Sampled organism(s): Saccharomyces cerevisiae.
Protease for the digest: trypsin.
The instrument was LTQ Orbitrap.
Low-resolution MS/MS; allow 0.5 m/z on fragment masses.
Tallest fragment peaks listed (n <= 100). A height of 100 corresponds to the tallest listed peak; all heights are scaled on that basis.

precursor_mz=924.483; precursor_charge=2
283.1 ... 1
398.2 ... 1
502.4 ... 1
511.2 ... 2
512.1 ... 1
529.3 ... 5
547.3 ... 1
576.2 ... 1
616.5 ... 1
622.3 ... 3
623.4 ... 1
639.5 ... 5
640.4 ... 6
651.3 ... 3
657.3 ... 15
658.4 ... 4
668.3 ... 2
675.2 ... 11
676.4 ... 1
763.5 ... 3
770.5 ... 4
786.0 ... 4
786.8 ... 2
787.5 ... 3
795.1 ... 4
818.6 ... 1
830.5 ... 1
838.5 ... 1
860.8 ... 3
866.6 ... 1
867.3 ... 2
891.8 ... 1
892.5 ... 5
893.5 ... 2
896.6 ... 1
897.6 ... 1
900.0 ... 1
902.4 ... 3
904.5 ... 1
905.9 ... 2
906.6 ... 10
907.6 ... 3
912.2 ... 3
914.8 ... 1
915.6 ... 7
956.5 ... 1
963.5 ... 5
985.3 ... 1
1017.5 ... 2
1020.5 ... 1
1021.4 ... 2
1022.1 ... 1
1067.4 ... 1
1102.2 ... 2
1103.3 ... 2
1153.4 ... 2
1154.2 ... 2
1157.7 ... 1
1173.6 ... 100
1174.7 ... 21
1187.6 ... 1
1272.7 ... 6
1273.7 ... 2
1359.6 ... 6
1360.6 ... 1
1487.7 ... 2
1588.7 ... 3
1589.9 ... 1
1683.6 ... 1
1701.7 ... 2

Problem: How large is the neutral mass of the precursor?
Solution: Neutral mass = 2 × (m/z − 1.00728) = 1846.951 Da.

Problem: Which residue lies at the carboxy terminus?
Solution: K (lysine).

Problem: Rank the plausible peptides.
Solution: {"MQTQSVPLAEFNEILK": "99%"}

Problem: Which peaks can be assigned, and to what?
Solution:
b6-H2O: 657.3
b6: 675.2
b6 isotope: 676.4
y6: 763.5
y14-H2O++: 786.0
y14++: 795.1
y7: 892.5
y7 isotope: 893.5
precursor-H2O++: 915.6
y8: 963.5
y10: 1173.6
y10 isotope: 1174.7
y11: 1272.7
y11 isotope: 1273.7
y12: 1359.6
y12 isotope: 1360.6
y13: 1487.7